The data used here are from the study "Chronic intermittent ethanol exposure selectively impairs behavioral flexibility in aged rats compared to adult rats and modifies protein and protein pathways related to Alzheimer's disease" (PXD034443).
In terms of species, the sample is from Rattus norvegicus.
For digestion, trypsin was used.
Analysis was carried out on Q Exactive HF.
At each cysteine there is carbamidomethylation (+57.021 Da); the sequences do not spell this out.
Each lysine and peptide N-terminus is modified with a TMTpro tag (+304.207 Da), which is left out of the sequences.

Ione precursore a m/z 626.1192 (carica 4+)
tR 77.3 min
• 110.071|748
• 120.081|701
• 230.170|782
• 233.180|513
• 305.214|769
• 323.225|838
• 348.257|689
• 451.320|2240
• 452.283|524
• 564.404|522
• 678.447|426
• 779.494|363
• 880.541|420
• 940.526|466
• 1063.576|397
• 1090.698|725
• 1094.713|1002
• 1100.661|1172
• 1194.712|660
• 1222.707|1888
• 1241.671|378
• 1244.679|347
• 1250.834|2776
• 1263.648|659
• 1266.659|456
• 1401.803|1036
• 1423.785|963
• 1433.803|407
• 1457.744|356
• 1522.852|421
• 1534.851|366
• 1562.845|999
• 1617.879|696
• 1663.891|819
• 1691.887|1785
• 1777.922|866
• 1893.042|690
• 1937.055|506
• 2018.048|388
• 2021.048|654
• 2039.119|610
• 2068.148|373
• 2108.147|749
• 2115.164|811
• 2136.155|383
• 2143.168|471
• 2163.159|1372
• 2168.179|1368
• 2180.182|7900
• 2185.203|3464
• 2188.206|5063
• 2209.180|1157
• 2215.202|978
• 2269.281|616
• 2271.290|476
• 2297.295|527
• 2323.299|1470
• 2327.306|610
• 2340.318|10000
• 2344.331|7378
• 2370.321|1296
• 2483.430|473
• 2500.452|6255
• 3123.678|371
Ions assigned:
  451.32 y1 +K
  564.40 y2 +L
  678.45 y3 +N
  779.49 y4 +T
  880.54 y5 +T
  1617.88 y12
  452.28 b1 +F
  1423.79 b7
  1522.85 b8 +V
  120.08 imm(F)
  305.21 whole tag
Peptide: FKGPFTDVVTTNLK with a sodium ion in place of a proton (+21.982 Da) (unlocalised) (tentative, 40%)